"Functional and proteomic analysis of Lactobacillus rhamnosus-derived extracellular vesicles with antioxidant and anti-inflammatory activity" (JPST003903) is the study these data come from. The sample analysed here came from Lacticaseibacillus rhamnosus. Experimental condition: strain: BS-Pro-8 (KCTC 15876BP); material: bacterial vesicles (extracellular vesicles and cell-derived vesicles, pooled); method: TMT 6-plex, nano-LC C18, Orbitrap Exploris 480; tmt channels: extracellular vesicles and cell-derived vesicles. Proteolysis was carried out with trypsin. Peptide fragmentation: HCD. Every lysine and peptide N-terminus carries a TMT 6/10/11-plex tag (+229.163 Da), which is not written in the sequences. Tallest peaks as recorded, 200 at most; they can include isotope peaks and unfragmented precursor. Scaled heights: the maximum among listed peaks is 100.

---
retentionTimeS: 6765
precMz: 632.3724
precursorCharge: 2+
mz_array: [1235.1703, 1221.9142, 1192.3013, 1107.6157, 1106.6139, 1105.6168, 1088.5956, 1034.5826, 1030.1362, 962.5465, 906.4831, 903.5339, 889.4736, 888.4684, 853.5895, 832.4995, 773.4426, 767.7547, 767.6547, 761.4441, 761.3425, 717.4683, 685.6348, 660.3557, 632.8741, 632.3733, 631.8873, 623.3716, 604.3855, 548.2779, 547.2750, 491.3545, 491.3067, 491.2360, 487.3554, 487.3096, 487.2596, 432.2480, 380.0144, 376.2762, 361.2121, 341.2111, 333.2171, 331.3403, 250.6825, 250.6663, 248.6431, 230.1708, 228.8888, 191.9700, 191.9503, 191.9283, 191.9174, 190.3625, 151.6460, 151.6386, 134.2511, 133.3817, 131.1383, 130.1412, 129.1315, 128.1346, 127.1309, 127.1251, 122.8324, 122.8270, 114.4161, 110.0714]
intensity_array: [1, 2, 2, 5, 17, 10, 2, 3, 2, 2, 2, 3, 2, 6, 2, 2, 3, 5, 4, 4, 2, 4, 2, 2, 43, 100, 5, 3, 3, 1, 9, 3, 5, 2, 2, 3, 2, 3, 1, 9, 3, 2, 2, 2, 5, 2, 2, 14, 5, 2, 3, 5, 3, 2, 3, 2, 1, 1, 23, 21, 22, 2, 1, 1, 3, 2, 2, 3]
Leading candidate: MADLLDK
Estimated probability: 0.99
Also possible: n/a
Modified residues: only the fixed ones
Elemental formula: C50[13C]8H100N10[15N]2O16S
Monoisotopic mass: 1262.7310 Da
Error: -0.6 ppm
Explained intensity: 69%
Neutral mass: 1262.730 Da
Peak assignments: 376.2762 is y1 | 491.3067 is y2 | 604.3855 is y3 | 717.4683 is y4 | 832.4995 is y5 | 903.5339 is y6 | 361.2121 is b1 | 432.2480 is b2 | 547.2750 is b3 | 660.3557 is b4 | 773.4426 is b5 | 888.4684 is b6 | 333.2171 is a1 | 623.3716 is prec-H2O++ | 632.3733 is prec++ | 230.1708 is tag ion | 127.1251 is reporter | 127.1309 is reporter | 128.1346 is reporter | 129.1315 is reporter | 130.1412 is reporter | 131.1383 is reporter | 548.2779 is b3 13C | 632.8741 is prec++ 13C | 889.4736 is b6 13C